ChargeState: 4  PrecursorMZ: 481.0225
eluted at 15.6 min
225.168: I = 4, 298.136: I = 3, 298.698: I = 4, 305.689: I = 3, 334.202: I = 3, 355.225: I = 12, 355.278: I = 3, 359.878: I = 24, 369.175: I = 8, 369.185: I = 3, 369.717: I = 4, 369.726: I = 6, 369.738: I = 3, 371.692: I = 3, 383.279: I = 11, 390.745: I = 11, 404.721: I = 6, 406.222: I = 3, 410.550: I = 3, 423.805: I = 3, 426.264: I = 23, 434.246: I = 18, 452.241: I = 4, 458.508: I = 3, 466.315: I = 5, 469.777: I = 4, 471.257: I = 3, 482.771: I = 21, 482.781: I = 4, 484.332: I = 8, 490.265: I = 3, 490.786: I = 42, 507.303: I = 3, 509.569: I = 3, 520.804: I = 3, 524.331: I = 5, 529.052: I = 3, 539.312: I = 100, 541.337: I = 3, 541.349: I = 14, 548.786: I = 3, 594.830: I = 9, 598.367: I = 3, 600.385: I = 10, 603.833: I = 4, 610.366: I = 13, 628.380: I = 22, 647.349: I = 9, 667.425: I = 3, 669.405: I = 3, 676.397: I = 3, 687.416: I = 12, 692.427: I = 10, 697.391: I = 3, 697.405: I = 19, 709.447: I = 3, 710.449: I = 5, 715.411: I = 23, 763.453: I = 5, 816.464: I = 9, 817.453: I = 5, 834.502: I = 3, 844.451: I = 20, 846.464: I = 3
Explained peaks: 709.447 is y6 | 355.225 is y6(2+) | 390.745 is y7(2+) | 426.264 is y8(2+) | 490.786 is y9(2+) | 539.312 is y10(2+) | 359.878 is y10(3+) | 603.833 is y11(2+) | 647.349 is y12(2+) | 383.279 is b3 | 541.349 is b5 | 628.380 is b6 | 715.411 is b7 | 844.451 is b8 | 471.257 is b9(2+) | 524.331 is y4-NH3 | 692.427 is y6-NH3 | 763.453 is y7-NH3 | 834.502 is y8-NH3 | 594.830 is y11-H2O(2+) | 466.315 is b4-H2O | 610.366 is b6-H2O | 305.689 is b6-H2O(2+) | 697.405 is b7-H2O | 355.278 is a3 | 600.385 is a6 | 687.416 is a7 | 816.464 is a8 | 369.175 is PEAA internal
Putative IDs:
#1 RILTGSSEPEAAPAPRRL - 99%
Mods: none; Elemental formula: C82H141N27O26; Error: +3.5 ppm; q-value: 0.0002; Measured neutral mass: 1920.061 Da; Order not fixed by the main ion series: R1-L3, T4-G5, P13-L18

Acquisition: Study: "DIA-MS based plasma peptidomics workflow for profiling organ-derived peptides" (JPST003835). The sample was taken from Mus musculus. Sample details: material: cerebellum; extract: endogenous peptide extract. These are peptides measured without any protease digest. Mass spectrometer used: timsTOF HT.